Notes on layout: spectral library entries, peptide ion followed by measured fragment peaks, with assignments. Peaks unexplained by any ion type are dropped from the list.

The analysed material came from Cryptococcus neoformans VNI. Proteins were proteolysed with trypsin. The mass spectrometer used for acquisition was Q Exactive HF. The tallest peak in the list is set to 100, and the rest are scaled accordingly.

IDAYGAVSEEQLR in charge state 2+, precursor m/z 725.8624
72.081 28 imm. V
86.097 92 imm. L/I
136.076 28 imm. Y
175.119 18 y1+
201.123 20 a2+
207.113 14 AY-CO internal
229.118 75 b2+
235.107 12 AY internal
288.202 11 y2+
292.129 13 AYG internal
300.155 100 b3+
363.165 11 AYGA internal
407.156 13 DAYG internal
416.260 12 y3+
435.223 31 a4+
463.218 9 b4+
545.304 14 y4+
591.276 8 b6+
611.805 8 y11++
674.346 12 y5+
690.344 8 b7+
761.379 48 y6+
860.448 18 y7+
988.505 12 y9+
Estimated confidence: high

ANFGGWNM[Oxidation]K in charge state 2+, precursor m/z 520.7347
84.081 6 imm. K-NH3
104.053 14 imm. M
120.081 36 imm. F
129.103 15 y1-H2O+
147.113 12 y1+
158.093 8 a2+
169.061 23 b2-NH3+
186.088 100 b2+
294.148 6 y2+
333.156 10 b3+
373.151 6 b4-NH3+
408.193 15 y3+
428.194 10 y7++
594.271 7 y4+
644.316 9 y6-CH4SO+
651.293 17 y5+
708.313 30 y6+
855.384 7 y7+
Estimated confidence: high

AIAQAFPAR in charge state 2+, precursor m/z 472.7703
70.066 16 imm. P
84.045 9 imm. Q-NH3
86.097 100 imm. L/I
101.072 9 imm. Q
120.081 18 imm. F
157.134 87 a2+
175.120 11 y1+
185.129 55 b2+
200.104 25 AQ internal
256.167 12 b3+
271.141 8 AQA internal
343.210 20 y3+
490.279 24 y4+
561.316 50 y5+
689.376 13 y6+
760.412 21 y7+
Estimated confidence: high

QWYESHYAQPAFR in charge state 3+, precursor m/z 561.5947
70.066 13 imm. P
84.045 18 imm. E-H2O
101.071 40 a1+
110.071 17 imm. H
120.081 6 imm. F
136.076 85 imm. Y
175.119 15 y1+
225.098 11 SH internal
245.642 10 y4++
287.150 15 a2+
293.113 8 YE internal
298.118 14 b2-NH3+
393.223 9 y3+
407.169 14 b6-H2O++
490.276 100 y4+
495.252 8 y8++
538.766 11 y9++
555.591 7 precursor-H2O+++
589.244 8 b4-H2O+
618.336 15 y5+
684.819 10 y11++
689.371 22 y6+
Estimated confidence: high